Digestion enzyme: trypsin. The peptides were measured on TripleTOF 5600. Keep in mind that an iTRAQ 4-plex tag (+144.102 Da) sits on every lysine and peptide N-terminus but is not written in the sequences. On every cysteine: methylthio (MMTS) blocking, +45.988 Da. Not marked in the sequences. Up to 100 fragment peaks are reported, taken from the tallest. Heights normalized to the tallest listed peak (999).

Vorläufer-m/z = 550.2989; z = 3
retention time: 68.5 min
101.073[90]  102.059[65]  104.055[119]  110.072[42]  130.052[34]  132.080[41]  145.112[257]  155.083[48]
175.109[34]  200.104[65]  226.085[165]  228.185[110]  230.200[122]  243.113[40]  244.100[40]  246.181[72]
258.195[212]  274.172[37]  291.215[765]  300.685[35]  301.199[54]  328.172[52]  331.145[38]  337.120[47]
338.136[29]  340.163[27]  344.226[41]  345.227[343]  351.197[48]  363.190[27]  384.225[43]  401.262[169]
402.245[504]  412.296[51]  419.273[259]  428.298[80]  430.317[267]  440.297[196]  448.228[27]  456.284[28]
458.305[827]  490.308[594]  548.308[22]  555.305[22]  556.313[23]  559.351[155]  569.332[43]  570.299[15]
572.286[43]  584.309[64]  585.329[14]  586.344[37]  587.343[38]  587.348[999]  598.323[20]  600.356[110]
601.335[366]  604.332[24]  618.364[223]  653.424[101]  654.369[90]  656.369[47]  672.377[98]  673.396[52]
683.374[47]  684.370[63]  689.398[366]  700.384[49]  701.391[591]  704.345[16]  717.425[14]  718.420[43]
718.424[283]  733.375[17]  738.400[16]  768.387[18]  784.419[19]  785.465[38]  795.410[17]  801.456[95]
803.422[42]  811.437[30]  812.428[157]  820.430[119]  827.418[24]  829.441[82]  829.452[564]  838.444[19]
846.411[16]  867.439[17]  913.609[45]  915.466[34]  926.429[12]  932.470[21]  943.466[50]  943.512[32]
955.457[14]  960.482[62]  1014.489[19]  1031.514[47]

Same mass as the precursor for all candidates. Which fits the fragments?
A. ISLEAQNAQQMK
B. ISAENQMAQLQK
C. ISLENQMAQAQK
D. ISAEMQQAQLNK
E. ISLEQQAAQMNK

Choice C (ISLENQMAQAQK). The counts of b and y ions that match are 5 for A, 4 for B, 13 for C, 5 for D and 5 for E.

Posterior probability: 99%
Peak assignments: 104.06 M immonium, 230.20 a1, 258.20 b1, 291.22 y1, 345.23 b2, 401.26 y2-H2O, 402.25 y2-NH3, 419.27 y2, 430.32 a3, 440.30 b3-H2O, 458.31 b3, 490.31 y3, 559.35 a4, 569.33 b4-H2O, 587.35 b4, 600.36 y4-H2O, 601.34 y4-NH3, 618.36 y4, 672.38 y5-NH3, 673.40 a5, 683.37 b5-H2O, 684.37 b5-NH3, 689.40 y5, 701.39 b5, 801.46 a6, 803.42 y6-NH3, 811.44 b6-H2O, 812.43 b6-NH3, 820.43 y6, 829.45 b6, 943.47 b7-NH3, 960.48 b7, 1014.49 b8-NH3, 1031.51 b8